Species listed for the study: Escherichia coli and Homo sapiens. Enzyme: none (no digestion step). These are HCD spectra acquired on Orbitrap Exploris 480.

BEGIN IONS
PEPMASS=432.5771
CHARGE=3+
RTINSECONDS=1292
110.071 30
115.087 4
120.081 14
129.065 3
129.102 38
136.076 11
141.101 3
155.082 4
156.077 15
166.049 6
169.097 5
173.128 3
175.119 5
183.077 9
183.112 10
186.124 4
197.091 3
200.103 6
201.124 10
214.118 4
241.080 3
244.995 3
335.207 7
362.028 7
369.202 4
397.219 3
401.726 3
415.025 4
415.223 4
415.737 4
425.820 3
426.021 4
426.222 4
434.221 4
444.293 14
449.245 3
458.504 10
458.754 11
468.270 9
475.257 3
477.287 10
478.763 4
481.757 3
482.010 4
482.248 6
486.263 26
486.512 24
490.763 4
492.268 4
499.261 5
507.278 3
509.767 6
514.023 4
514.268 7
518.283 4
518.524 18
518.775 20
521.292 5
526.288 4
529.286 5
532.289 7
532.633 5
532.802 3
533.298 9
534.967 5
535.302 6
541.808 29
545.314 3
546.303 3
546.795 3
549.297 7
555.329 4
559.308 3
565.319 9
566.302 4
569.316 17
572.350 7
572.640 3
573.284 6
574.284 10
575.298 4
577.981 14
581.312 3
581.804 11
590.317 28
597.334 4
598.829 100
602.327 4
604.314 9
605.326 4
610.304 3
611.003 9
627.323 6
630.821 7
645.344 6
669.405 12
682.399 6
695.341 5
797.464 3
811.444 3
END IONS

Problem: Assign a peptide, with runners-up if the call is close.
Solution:
#1 VNERQPQARVV | near certain, 99%

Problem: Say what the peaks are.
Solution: a2 at 186.124; b2-NH3 at 197.091; b2 at 214.118; y6^2 at 335.207; y4 at 444.293; y8^2 at 477.287; b4 at 499.261; y9-H2O^2 at 532.802; y9-NH3^2 at 533.298; y9^2 at 541.808; y5-NH3 at 555.329; y5 at 572.350; b10-NH3^2 at 581.312; y10-NH3^2 at 590.317; y10^2 at 598.829; b5 at 627.323; y6 at 669.405; y7 at 797.464

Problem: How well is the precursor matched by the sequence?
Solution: m/z (calc) = 432.5775; error = -0.9 ppm.

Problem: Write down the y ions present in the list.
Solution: y4, y5, y6, y7, y8, y9 and y10.

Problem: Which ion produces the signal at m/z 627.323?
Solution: That peak, m/z 627.323, is b5: the first 5 residues (VNERQ), charge 1+.